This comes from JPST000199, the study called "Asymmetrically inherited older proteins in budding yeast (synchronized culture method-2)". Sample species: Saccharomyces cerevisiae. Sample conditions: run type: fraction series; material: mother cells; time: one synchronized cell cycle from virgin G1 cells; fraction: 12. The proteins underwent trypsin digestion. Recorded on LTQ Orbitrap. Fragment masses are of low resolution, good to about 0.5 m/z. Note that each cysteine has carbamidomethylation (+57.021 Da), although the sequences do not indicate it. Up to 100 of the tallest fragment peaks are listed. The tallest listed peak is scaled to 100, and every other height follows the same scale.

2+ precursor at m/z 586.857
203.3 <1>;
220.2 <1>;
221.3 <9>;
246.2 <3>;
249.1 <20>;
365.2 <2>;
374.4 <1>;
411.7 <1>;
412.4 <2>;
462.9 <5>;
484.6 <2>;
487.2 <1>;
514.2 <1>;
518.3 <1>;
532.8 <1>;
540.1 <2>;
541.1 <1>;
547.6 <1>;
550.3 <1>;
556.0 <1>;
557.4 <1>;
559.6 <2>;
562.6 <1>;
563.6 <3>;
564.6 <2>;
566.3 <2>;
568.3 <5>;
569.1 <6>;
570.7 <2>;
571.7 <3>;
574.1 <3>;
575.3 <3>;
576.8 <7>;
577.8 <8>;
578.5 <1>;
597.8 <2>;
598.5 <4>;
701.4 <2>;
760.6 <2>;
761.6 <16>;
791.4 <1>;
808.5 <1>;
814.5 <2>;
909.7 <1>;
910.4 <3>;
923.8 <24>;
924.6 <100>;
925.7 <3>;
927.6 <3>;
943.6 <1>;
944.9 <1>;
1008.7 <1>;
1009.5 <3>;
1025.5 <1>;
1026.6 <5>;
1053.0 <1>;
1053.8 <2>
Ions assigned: -
Possible sequences: no reliable match